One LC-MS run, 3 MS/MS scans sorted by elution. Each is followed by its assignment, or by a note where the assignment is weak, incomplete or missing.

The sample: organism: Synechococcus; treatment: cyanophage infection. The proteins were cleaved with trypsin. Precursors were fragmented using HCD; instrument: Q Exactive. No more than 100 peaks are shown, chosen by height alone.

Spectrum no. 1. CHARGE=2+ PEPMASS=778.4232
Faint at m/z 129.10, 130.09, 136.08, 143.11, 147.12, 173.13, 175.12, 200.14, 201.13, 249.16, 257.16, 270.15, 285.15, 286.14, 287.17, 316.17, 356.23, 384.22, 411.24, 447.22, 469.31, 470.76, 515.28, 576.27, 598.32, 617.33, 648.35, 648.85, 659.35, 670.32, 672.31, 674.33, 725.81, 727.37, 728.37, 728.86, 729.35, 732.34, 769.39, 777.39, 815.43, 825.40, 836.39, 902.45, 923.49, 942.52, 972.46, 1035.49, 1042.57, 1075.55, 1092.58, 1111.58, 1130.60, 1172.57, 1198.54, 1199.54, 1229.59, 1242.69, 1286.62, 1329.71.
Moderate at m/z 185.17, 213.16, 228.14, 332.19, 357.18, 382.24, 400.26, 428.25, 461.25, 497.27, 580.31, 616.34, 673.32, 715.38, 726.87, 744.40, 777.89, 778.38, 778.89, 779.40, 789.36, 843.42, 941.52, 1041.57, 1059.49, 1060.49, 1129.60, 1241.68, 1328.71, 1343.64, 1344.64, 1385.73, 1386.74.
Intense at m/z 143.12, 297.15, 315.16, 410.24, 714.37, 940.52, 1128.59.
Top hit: [Carbamidomethyl]-LGSVTTPVQGNLNAK - probable
Explained intensity: 44%
Fragment matches: y1-NH3 at 130.09 | a1 at 143.12 | y1 at 147.12 | a2 at 200.14 | y2-NH3 at 201.13 | b2 at 228.14 | int(VQG) at 285.15 | a3 at 287.17 | b3-H2O at 297.15 | b3 at 315.16 | b3 isotope at 316.17 | y3 at 332.19 | y4-NH3 at 428.25 | y9^2 at 470.76 | b5-H2O at 497.27 | b5 at 515.28 | b6-H2O at 598.32 | b6 at 616.34 | y7 at 744.40 | b9-NH3 at 923.49 | b9 at 940.52 | b9 isotope at 941.52 | b9 2nd isotope at 942.52 | y10 at 1041.57 | y10 isotope at 1042.57 | b11 at 1111.58 | y12 at 1241.68 | y12 isotope at 1242.69 | y13 at 1328.71 | y13 isotope at 1329.71 | y14 at 1385.73 | y14 isotope at 1386.74

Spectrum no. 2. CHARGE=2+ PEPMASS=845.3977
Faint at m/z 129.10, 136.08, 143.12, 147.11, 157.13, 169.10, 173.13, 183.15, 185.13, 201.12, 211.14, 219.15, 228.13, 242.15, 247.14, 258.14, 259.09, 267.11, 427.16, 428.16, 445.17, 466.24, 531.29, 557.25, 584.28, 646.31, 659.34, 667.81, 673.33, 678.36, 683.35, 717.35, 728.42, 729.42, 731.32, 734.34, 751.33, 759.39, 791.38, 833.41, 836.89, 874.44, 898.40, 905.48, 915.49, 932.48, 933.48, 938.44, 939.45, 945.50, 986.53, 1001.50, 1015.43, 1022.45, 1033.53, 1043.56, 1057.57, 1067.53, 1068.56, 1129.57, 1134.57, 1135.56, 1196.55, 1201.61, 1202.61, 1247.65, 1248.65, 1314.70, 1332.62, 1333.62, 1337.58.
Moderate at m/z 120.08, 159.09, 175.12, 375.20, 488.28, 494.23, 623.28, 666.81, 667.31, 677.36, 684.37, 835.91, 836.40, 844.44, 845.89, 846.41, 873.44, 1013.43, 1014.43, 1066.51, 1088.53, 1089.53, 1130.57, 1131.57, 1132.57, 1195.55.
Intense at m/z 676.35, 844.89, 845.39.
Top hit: GGIEHEQFDPWAFR as its M+1 isotope - secure
Explained intensity: 54%
Fragment matches: Imm-F at 120.08 | Imm-W at 159.09 | y1 at 175.12 | b3 at 228.13 | a5 at 466.24 | b5 at 494.23 | b6 at 623.28 | y10^2 at 666.81 | y10^2 isotope at 667.31 | y10^2 2nd isotope at 667.81 | y5 at 676.35 | y5 isotope at 677.36 | y5 2nd isotope at 678.36 | y11^2 at 731.32 | b7 at 751.33 | y6 at 791.38 | p^2 at 844.89 | p^2 isotope at 845.39 | p^2 2nd isotope at 845.89 | b8 at 898.40 | y7 at 938.44 | y7 isotope at 939.45 | b9 at 1013.43 | b9 isotope at 1014.43 | b9 2nd isotope at 1015.43 | y8 at 1066.51 | y9 at 1195.55 | y9 isotope at 1196.55 | y10 at 1332.62 | y10 isotope at 1333.62

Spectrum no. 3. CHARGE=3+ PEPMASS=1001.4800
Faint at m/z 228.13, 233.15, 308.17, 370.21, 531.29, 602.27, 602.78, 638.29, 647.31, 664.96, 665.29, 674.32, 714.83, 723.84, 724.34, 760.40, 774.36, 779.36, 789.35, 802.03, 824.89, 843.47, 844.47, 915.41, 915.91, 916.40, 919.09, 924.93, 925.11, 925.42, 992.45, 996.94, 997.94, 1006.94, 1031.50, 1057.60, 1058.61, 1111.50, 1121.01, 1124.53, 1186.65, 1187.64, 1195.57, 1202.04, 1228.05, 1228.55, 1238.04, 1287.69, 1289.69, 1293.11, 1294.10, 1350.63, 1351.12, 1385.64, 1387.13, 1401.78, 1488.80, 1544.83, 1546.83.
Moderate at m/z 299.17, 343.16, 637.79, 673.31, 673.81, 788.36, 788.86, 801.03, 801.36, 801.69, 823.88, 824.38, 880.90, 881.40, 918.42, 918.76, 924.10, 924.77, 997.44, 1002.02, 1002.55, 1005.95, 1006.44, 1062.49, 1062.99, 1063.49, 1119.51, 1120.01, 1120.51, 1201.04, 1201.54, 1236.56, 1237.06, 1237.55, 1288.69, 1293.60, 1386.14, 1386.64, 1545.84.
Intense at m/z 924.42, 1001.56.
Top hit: H[Carbamidomethyl]IQSNHGLSGDAATEANSYINYAINALT - favoured
Fragment matches: int(IN) at 228.13 | y2 at 233.15 | int(AIN) at 299.17 | b2 at 308.17 | int(AINA) at 370.21 | b11^2 at 602.27 | b11^2 isotope at 602.78 | b12^2 at 637.79 | b12^2 isotope at 638.29 | b13^2 at 673.31 | b13^2 isotope at 673.81 | b13^2 2nd isotope at 674.32 | b14-H2O^2 at 714.83 | b14^2 at 723.84 | b14^2 isotope at 724.34 | b6 at 774.36 | b15-H2O^2 at 779.36 | b15^2 at 788.36 | b15^2 isotope at 788.86 | b16^2 at 823.88 | b16^2 isotope at 824.38 | b17^2 at 880.90 | b17^2 isotope at 881.40 | b18-H2O^2 at 915.41 | b18-H2O^2 isotope at 915.91 | b18-H2O^2 2nd isotope at 916.40 | b19-H2O^2 at 996.94 | b19-NH3^2 at 997.44 | b19-NH3^2 isotope at 997.94 | b19^2 at 1005.95 | b19^2 isotope at 1006.44 | b19^2 2nd isotope at 1006.94 | b9 at 1031.50 | b20^2 at 1062.49 | b20^2 isotope at 1062.99 | b20^2 2nd isotope at 1063.49 | b21^2 at 1119.51 | b21^2 isotope at 1120.01 | b21^2 2nd isotope at 1120.51 | b21^2 3rd isotope at 1121.01 | b22^2 at 1201.04 | b22^2 isotope at 1201.54 | b22^2 2nd isotope at 1202.04 | b23-NH3^2 at 1228.05 | b23-NH3^2 isotope at 1228.55 | b23^2 at 1236.56 | b23^2 isotope at 1237.06 | b23^2 2nd isotope at 1237.55 | b24^2 at 1293.11 | b24^2 isotope at 1293.60 | b24^2 2nd isotope at 1294.10 | b26^2 at 1385.64 | b26^2 isotope at 1386.14 | b26^2 2nd isotope at 1386.64 | b26^2 3rd isotope at 1387.13